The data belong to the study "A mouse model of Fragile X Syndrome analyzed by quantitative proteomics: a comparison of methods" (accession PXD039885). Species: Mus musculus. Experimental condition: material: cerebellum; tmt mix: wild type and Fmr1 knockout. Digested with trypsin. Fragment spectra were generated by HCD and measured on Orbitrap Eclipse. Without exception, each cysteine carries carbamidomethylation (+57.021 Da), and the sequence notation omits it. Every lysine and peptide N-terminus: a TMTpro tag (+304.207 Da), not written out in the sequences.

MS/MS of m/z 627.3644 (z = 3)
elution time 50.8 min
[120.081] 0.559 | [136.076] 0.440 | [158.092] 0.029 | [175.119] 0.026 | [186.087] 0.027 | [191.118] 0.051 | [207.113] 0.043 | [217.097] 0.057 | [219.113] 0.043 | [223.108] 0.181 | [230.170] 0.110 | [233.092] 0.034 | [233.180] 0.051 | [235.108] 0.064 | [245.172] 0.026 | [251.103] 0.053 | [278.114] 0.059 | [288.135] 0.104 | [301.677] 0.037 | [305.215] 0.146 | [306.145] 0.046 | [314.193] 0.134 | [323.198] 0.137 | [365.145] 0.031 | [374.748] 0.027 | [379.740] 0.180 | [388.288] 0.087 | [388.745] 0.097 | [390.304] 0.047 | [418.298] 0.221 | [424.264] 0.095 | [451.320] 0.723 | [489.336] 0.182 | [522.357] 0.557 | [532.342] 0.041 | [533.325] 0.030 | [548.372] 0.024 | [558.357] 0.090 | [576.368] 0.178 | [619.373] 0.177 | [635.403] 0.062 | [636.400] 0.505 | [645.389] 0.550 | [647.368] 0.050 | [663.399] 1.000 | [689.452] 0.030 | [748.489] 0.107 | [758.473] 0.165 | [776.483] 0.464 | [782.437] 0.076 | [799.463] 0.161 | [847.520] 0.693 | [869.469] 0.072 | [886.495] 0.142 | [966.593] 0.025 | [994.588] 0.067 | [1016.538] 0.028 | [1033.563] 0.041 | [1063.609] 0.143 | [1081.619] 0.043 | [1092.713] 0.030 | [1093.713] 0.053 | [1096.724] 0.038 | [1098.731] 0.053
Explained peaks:
* 451.320 = y1
* 522.357 = y2
* 636.400 = y3
* 799.463 = y4
* 886.495 = y5
* 1033.563 = y6
* 418.298 = b1
* 489.336 = b2
* 576.368 = b3
* 663.399 = b4
* 776.483 = b5
* 847.520 = b6
* 994.588 = b7
* 1081.619 = b8
* 619.373 = y3-NH3
* 782.437 = y4-NH3
* 869.469 = y5-NH3
* 1016.538 = y6-NH3
* 558.357 = b3-H2O
* 645.389 = b4-H2O
* 758.473 = b5-H2O
* 1063.609 = b8-H2O
* 390.304 = a1
* 548.372 = a3
* 635.403 = a4
* 748.489 = a5
* 966.593 = a7
* 158.092 = internal NA-CO
* 186.087 = internal NA
* 191.118 = internal AF-CO
* 207.113 = internal FS-CO
* 217.097 = internal FS-H2O
* 219.113 = internal AF
* 223.108 = internal SY-CO
* 233.092 = internal SY-H2O
* 235.108 = internal FS
* 251.103 = internal SY
* 278.114 = internal YN
* 288.135 = internal AFS-H2O
* 306.145 = internal AFS
* 365.145 = internal SYN
* 120.081 = immonium F
* 136.076 = immonium Y
* 305.215 = whole tag
Candidate peptides:
#1 LASSIAFSYNAK (firm, 99%)
PTMs: only the fixed ones | Molecular formula: C74[13C]14H140N16[15N]4O24 | Monoisotopic mass: 1879.0700 Da | Intensity explained: 86% | Bonds covered: 11 of 11 | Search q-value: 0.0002 | Source protein: Neurobeachin (Nbea, Q9EPN1)